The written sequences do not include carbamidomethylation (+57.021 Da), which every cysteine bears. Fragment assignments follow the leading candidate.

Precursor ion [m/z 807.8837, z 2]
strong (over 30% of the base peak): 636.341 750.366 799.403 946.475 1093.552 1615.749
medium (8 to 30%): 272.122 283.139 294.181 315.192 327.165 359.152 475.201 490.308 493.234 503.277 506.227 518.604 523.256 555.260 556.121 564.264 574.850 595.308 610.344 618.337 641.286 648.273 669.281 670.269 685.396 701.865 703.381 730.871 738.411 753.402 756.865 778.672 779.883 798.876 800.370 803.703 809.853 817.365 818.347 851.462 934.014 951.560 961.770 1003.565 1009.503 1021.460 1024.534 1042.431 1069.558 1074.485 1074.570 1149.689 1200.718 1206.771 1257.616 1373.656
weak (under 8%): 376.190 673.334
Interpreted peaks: 376.190 -> y3 | 523.256 -> y4 | 636.341 -> y5 | 799.403 -> y6 | 946.475 -> y7 | 1093.552 -> y8 | 750.366 -> y11++ | 359.152 -> b3 | 669.281 -> b5 | 506.227 -> y4-NH3 | 618.337 -> y5-H2O | 1074.485 -> b8-H2O | 641.286 -> a5 | 798.876 -> prec-H2O++
Best match: DKDYFFYLFSNR
Estimated probability: 0.99
Formula: C78H103N17O21 | Calculated mass: 1613.7514 Da | Explained intensity: 39% | Bonds covered: 8 of 11 | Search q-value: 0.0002 | Residues whose order the peaks leave open: K2-D3, S10-R12

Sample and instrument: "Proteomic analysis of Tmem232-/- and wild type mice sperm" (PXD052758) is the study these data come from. Organism: Mus musculus. Sample conditions: material: sperm from caudal epididymis; time: 8 weeks old; multiplexed genotypes: Tmem232 knockout and wild type. The protease used was trypsin. The measurements were made on timsTOF Pro. Fragment peaks have been charge-reduced to 1+ wherever their charge could be determined.